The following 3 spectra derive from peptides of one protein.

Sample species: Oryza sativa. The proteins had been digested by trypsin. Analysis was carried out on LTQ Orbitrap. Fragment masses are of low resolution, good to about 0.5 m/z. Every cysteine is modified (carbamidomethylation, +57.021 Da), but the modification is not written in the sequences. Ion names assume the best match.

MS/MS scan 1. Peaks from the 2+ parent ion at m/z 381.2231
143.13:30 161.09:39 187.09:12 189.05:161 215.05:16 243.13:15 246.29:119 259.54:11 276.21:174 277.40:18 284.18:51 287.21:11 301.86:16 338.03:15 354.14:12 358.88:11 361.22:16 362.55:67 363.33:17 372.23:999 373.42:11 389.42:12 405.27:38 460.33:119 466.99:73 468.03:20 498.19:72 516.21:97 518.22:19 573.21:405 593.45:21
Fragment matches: 246.29: y2 +VK, 460.33: y4 +VD, 573.21: y5 +L, 189.05: b2 +ST, 516.21: b5 +LVD, 284.18: b3-H2O, 498.19: b5-H2O, 161.09: a2, 372.23: precursor-H2O++
Leading candidate: STLVDVK
P(correct): 99%

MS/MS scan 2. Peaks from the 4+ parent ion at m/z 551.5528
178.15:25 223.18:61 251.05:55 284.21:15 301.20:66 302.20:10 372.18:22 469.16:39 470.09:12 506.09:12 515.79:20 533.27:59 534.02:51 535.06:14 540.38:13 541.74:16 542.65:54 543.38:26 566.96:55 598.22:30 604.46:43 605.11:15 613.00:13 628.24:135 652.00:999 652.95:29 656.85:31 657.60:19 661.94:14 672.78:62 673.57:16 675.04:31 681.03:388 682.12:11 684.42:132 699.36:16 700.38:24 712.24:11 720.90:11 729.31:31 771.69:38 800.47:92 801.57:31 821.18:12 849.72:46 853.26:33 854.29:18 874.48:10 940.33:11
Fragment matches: 729.31: y7, 800.47: y8 +A, 656.85: y12++, 771.69: y14++ +TK, 849.72: y16++ +GV, 604.46: y17+++ +I, 628.24: y18+++ +A, 652.00: y19+++ +A, 681.03: y20+++ +S, 251.05: b2 +YS, 543.38: b11-H2O++, 223.18: a2, 801.57: y8 M+1
Leading candidate: YSAAIGVTKPDYHAAIVLADK
P(correct): 99%

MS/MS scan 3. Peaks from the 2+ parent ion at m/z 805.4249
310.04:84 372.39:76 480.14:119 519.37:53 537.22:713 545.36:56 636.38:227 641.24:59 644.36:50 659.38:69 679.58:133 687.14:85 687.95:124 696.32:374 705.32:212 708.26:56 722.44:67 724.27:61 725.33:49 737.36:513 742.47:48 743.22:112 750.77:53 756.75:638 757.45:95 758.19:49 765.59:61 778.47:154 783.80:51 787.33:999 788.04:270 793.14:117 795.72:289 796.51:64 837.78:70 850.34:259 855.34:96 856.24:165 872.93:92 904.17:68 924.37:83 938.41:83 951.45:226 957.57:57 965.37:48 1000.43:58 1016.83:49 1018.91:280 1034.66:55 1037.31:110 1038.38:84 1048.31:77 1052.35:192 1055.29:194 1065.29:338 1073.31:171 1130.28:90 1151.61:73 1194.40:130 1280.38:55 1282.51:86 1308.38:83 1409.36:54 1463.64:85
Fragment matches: 310.04: y2 +YK, 480.14: y4 +GL, 537.22: y5 +G, 636.38: y6 +V, 737.36: y7 +T, 850.34: y8 +L, 951.45: y9 +T, 1065.29: y10 +N, 1194.40: y11 +E, 1308.38: y12 +N, 705.32: y13++ +T, 545.36: b5, 659.38: b6 +N, 1073.31: b10, 1130.28: b11 +G, 1463.64: b14 +GLY, 1048.31: y10-NH3, 696.32: y13-H2O++, 641.24: b6-H2O, 743.22: b7-NH3, 855.34: b8-H2O, 856.24: b8-NH3, 1055.29: b10-H2O, 1282.51: b13-H2O
Leading candidate: LSTNENTLTVGGLYK
P(correct): 99%

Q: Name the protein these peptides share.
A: Mitochondrial outer membrane protein porin 5 (VDAC5, Q84P97).

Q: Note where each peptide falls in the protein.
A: STLVDVK (65-71), YSAAIGVTKPDYHAAIVLADK (159-179), LSTNENTLTVGGLYK (207-221).

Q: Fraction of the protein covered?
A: Coverage 16% (43/277 residues).